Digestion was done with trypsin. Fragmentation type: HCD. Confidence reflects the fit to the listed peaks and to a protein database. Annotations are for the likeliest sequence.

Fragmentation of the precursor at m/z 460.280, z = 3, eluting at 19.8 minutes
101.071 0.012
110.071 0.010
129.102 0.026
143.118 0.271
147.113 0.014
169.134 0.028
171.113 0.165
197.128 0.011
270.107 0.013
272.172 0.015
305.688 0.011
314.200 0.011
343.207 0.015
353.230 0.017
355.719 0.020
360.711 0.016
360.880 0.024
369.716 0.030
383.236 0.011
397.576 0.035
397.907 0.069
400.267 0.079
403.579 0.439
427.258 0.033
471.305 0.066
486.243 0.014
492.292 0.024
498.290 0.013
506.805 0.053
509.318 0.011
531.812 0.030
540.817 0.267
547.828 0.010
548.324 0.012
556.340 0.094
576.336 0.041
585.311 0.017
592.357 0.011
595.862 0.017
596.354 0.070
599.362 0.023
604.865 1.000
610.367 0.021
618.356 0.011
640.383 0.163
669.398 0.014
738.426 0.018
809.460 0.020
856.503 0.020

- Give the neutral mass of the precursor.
  1377.818 Da, which is the difference m/z − 1.00728 multiplied by 3.

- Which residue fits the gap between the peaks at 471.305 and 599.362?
  Subtraction gives 128.057, which matches the residue mass of glutamine (Q) (128.059).

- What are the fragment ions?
  147.113 is y1; 400.267 is y3; 471.305 is y4; 599.362 is y5; 856.503 is y8; 506.805 is y9++; 556.340 is y10++; 604.865 is y11++; 403.579 is y11+++; 640.383 is y12++; 427.258 is y12+++; 171.113 is b2; 129.102 is y1-H2O; 383.236 is y3-NH3; 498.290 is y9-NH3++; 547.828 is y10-NH3++; 595.862 is y11-H2O++; 596.354 is y11-NH3++; 143.118 is a2; 169.134 is int(PV-CO); 197.128 is int(PV); 353.230 is int(PVR); 509.318 is int(PVRVG); 610.367 is int(PVRVGT); 101.071 is Imm-Q

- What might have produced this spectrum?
  VAPVRVGTQAPRK
Estimated confidence: very strong
Could also be: n/a